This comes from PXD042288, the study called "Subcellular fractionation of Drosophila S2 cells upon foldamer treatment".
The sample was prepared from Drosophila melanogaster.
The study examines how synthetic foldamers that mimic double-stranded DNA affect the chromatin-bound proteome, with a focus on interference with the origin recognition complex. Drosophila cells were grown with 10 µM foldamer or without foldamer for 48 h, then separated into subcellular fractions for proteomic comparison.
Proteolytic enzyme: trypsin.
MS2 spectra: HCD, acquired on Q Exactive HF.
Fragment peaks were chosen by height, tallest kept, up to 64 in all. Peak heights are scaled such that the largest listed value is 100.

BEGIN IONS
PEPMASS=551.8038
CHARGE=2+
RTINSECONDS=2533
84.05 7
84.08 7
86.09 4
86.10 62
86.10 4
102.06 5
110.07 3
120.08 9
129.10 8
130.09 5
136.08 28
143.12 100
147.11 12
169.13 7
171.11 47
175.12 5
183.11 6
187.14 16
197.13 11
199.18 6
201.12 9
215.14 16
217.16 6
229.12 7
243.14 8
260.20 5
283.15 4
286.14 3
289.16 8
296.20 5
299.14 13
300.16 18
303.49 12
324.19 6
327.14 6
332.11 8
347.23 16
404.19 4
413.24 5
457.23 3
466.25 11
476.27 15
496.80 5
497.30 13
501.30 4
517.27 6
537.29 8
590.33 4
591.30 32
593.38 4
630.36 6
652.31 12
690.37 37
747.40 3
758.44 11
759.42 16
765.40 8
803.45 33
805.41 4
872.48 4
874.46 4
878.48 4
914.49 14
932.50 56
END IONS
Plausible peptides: {"AVELVDESLK": "very high, 99%"}
Matched intensity: 65% | Bonds covered: 8 of 9 | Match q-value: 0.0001 | Source protein: Mini-chromosome maintenance complex-binding protein (CG3430, Q9VM60) | Organism: Drosophila melanogaster | Measured neutral mass: 1101.593 Da
Annotation: a2 (143.12) | imm(L/I) (86.10) | y8 (932.50) | b2 (171.11) | y6 (690.37) | y7 (803.45) | y5 (591.30) | b3 (300.16) | internal-EL-CO (215.14) | y3 (347.23) | y4 (476.27) | y8-H2O (914.49) | y1 (147.11) | internal-SL (201.12) | internal-DES (332.11) | y1-H2O (129.10) | internal-EL (243.14) | imm(K-NH3) (84.08) | imm(E-H2O) (84.05) | internal-VE (229.12) | internal-SL-H2O (183.11) | y1-NH3 (130.09) | imm(E) (102.06) | y2 (260.20) | b4 (413.24) | internal-ELVD (457.23)